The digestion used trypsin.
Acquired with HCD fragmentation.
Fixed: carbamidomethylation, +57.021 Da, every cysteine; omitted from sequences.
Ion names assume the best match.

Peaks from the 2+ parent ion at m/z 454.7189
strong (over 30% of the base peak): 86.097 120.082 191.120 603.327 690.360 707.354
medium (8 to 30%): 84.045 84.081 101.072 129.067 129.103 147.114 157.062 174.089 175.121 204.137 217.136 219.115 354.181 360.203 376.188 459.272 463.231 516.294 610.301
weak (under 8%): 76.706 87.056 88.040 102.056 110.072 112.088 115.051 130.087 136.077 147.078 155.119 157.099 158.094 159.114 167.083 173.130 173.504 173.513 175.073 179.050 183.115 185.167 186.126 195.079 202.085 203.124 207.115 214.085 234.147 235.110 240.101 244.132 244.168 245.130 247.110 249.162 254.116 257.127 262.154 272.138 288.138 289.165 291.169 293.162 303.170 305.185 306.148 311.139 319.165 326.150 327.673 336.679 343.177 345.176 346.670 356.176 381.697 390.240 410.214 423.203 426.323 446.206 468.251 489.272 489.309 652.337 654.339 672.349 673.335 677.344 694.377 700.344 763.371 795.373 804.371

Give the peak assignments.
ion	m/z
y1	175.121
y2	262.154
y4	463.231
y5	610.301
y6	707.354
y6 2+	354.181
b2	202.085
b4	446.206
y1-NH3	158.094
y2-NH3	245.130
y6-H2O 2+	345.176
a1	87.056
a2	174.089
Imm-R-NH3	112.088
Imm-F	120.082

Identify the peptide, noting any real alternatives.
1. NSPFSNSR, very high